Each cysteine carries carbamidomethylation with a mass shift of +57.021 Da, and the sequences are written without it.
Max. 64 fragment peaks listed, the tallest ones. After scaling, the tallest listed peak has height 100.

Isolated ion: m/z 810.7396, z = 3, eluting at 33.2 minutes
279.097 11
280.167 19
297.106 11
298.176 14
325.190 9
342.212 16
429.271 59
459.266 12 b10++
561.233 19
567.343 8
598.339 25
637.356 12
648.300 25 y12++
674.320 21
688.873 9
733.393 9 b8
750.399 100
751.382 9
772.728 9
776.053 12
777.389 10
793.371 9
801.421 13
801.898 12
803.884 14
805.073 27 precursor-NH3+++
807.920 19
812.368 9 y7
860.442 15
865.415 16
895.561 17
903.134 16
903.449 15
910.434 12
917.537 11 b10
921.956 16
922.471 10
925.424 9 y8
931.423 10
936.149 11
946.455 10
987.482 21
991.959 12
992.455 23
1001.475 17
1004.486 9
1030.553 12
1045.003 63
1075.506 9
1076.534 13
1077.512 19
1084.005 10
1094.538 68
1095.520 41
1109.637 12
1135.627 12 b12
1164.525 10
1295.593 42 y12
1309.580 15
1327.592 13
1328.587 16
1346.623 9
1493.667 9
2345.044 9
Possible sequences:
- GHLGPVTALAFAPDGTLYSGGWDK: low, 60%
Precursor neutral mass: 2429.197 Da

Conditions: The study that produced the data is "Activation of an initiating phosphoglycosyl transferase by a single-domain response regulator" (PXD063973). This one is from Myxococcus xanthus DK 1622. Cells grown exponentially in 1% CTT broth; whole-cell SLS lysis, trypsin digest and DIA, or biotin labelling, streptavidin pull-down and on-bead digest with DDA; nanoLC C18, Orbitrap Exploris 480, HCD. Conditions of this sample: strain: DK1622 background; material: cells. Protease used: trypsin. Spectra were acquired by HCD fragmentation; the instrument was Orbitrap Exploris 480.